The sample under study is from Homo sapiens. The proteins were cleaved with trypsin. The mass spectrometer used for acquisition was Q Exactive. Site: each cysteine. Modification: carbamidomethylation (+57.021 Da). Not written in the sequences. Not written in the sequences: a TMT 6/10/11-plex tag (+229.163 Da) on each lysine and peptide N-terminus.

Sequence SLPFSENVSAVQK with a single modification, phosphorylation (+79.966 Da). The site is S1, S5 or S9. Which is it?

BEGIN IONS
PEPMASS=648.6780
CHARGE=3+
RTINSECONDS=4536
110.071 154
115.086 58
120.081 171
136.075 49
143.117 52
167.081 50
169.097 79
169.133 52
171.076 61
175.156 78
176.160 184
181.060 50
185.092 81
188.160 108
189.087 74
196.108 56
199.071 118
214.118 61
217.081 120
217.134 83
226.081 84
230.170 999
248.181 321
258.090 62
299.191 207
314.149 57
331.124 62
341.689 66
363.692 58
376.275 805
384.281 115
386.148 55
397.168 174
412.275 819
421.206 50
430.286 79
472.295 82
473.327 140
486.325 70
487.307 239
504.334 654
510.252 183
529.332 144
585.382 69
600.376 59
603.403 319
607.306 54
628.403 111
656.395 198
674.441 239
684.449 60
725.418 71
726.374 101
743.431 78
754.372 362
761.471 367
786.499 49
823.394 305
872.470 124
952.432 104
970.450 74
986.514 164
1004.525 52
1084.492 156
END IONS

Supporting ion data: b1 at 397.168, b2 at 510.252 and b4 at 754.372. Fit: S1, not S5. Ion(s) b2 at 510.252, b4 at 754.372 and y5 at 761.471: match for S1, no match for S9. The site is S1: S[Phospho]LPFSENVSAVQK.

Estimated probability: 0.99
Interpreted peaks: 120.081 [immonium F], 189.087 [internal-SE-CO], 199.071 [internal-SE-H2O], 214.118 [internal-NV], 217.081 [internal-SE], 230.170 [whole tag], 331.124 [internal-SEN], 376.275 [y1], 397.168 [b1], 412.275 [b2-H3PO4], 486.325 [y2-H2O], 487.307 [y2-NH3], 504.334 [y2], 510.252 [b2], 603.403 [y3], 607.306 [b3], 656.395 [b4-H3PO4], 674.441 [y4], 726.374 [a4], 743.431 [b5-H3PO4], 754.372 [b4], 761.471 [y5], 823.394 [b5-H2O], 872.470 [b6-H3PO4], 952.432 [b6-H2O], 970.450 [b6], 986.514 [b7-H3PO4], 1084.492 [b7]